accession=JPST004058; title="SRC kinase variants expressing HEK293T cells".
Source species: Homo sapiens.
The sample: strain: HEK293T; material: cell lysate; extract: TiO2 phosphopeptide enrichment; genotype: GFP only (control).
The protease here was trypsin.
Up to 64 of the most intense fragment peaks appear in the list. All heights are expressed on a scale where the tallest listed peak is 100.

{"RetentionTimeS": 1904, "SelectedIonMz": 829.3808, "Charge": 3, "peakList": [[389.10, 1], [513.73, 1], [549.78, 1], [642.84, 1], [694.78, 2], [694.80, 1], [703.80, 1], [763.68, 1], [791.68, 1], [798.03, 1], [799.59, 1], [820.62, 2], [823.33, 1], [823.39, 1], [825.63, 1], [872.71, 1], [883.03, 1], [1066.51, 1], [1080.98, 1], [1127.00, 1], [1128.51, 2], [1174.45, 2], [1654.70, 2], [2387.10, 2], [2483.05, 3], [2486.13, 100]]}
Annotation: 549.78 is y10++, 694.78 is b12++, 1127.00 is b20++, 823.39 is prec-H2O+++, 2486.13 is prec
Sequence: TPQPC[Carbamidomethyl]SRPAS[Phospho]PEPELLPEADSK
Confidence: toss-up
Other contenders: T[Phospho]PQPC[Carbamidomethyl]SRPASPEPELLPEADSK (long shot); TPQPC[Carbamidomethyl]S[Phospho]RPASPEPELLPEADSK (long shot)